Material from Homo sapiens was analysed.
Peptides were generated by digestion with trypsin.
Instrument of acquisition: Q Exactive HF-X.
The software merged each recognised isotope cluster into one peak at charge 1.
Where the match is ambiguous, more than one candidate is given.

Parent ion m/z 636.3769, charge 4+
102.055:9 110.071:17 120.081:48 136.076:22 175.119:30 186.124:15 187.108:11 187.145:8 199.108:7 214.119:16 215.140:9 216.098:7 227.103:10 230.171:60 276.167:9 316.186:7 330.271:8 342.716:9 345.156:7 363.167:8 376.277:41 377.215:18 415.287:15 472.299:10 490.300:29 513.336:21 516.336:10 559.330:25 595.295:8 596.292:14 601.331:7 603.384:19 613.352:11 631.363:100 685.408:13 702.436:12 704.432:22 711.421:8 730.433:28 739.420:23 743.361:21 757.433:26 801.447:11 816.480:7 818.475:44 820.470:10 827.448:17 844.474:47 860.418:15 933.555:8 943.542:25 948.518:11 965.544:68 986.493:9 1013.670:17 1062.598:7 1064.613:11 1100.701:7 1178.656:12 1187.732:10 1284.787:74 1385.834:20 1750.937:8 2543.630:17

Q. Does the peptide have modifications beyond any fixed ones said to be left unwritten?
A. Yes. Reportable: a TMT 6/10/11-plex tag on the N-terminus and a TMT 6/10/11-plex tag on K16.

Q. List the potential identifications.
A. (tmt)-LESPTVSTLTPSSPGK(tmt)LLTR (very strong, 99%)

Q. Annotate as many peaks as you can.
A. y1 at 175.119, y2 at 276.167, y7 at 1013.670, y8 at 1100.701, y9 at 1187.732, y10 at 1284.787, y11 at 1385.834, b2 at 472.299, b3 at 559.330, b5 at 757.433, y3-H2O^2 at 186.124, b5-H2O at 739.420, int. TLT at 316.186, imm. E at 102.055, cleaved tag at 230.171